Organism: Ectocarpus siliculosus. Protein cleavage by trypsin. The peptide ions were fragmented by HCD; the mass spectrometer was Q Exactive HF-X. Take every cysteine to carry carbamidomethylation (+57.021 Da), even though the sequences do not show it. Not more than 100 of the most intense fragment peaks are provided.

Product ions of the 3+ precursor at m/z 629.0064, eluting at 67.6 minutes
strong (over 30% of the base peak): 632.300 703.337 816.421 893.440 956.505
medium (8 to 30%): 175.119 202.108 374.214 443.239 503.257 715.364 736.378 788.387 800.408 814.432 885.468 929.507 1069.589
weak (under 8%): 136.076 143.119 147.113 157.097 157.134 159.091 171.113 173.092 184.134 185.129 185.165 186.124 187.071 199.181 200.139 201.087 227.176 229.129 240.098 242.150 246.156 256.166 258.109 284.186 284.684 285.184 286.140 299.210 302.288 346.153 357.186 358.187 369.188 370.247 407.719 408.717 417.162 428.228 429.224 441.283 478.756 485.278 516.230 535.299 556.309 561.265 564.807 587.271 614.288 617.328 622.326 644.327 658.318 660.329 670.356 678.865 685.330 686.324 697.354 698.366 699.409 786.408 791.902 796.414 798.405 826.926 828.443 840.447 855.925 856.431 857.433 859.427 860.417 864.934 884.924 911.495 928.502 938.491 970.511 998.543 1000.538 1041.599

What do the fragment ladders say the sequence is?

A neutral mass of 1883.997 Da follows from the precursor at m/z 629.0064 with charge 3+.

y series (read from the C-terminus; start 19.018, water plus a proton):
y1 175.119: +156.101 = R
y2 246.156: +71.037 = A
y3 374.214: +128.058 = Q
y4 503.257: +129.043 = E
y5 632.300: +129.043 = E
y6 703.337: +71.037 = A
y7 816.421: +113.084 = L/I
y8 929.507: +113.086 = L/I
y9 1000.538: +71.031 = A
Step from the final y ion to the whole peptide (MH+): 884.47 = a stretch that the mass alone does not identify

Starting from a proton (1.007), the b series reads from the N-terminus:
b2 200.139: +199.132 = a gap, perhaps A + K
b3 299.210: +99.071 = V
b(n) 644.327: +345.117 = a stretch that the mass alone does not identify
b(n) 715.364: +71.037 = A
b(n) 814.432: +99.068 = V
b(n) 885.468: +71.036 = A
b(n) 956.505: +71.037 = A
b(n) 1069.589: +113.084 = L/I

From these steps alone: <gap 199.132>V<gap 345.117>AVAALLAEEQAR. L is written for L/I.

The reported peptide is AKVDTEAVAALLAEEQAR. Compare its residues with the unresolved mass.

AK weighs 199.132, for the gap of 199.132.
DTE weighs 345.117, for the gap of 345.117.
Whole peptide: calculated 1883.995 Da, measured 1883.997.

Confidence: 99%
Labelled peaks:
  143.12 internal-AV-CO
  157.13 internal-AL-CO
  171.11 internal-AV
  173.09 internal-EA-CO
  175.12 y1
  185.13 internal-AL
  199.18 internal-LL-CO
  200.14 b2
  201.09 internal-EA
  227.18 internal-LL
  229.13 y2-NH3
  240.10 internal-EQ-H2O
  242.15 internal-AVA
  246.16 y2
  256.17 internal-AAL
  258.11 internal-EQ
  299.21 b3
  357.19 y3-NH3
  358.19 b7++
  374.21 y3
  407.72 b8++
  408.72 y7++
  417.16 internal-DTEA
  443.24 b9++
  478.76 b10++
  503.26 y4
  535.30 b11++
  614.29 y5-H2O
  632.30 y5
  644.33 b6
  685.33 y6-H2O
  697.35 b7-H2O
  703.34 y6
  715.36 b7
  796.41 b8-H2O
  798.41 y7-H2O
  814.43 b8
  816.42 y7
  885.47 b9
  911.50 y8-H2O
  929.51 y8
  938.49 b10-H2O
  956.51 b10
  1000.54 y9
  1041.60 a11
  1069.59 b11